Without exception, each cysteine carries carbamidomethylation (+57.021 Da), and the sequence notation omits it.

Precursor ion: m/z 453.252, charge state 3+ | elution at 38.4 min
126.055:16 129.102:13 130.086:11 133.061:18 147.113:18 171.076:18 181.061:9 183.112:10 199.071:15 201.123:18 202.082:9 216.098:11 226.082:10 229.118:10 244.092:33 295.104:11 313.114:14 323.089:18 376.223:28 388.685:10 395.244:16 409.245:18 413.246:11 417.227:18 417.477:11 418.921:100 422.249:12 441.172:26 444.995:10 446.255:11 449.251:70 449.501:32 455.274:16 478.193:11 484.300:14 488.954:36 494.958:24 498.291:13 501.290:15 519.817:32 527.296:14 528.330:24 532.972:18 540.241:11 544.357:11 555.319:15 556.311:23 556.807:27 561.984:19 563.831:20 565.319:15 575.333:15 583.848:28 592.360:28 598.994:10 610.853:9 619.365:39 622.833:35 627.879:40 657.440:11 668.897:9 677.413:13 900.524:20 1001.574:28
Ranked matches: {"IDQTNEIRQIK": "99%"}
Formula: C57H100N18O20
Cleavages seen: 7 of 10
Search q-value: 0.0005
Protein: Unconventional myosin-Va isoform X1 (LOC113499869, A0A7E5W6V9)
Measured neutral mass: 1356.734 Da
Stretches of unproven order: N5-E6, R8-I10
What each peak is: 129.102: y1-H2O, 130.086: y1-NH3, 147.113: y1, 201.123: a2, 229.118: b2, 501.290: y8^2, 544.357: y4, 556.311: y9-H2O^2, 556.807: y9-NH3^2, 565.319: y9^2, 622.833: y10^2, 657.440: y5, 900.524: y7, 1001.574: y8

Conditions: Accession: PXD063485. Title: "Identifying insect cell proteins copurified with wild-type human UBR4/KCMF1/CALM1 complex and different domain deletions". Sample species: Trichoplusia ni. Recorded for this sample: strain: High Five cells; material: purified recombinant human UBR4/KCMF1/CALM1 complex with copurified insect proteins; extract: HisTrap affinity and size-exclusion purification. Cleavage enzyme: trypsin. Peptides were fragmented with HCD and the spectra were recorded on Orbitrap Exploris 480.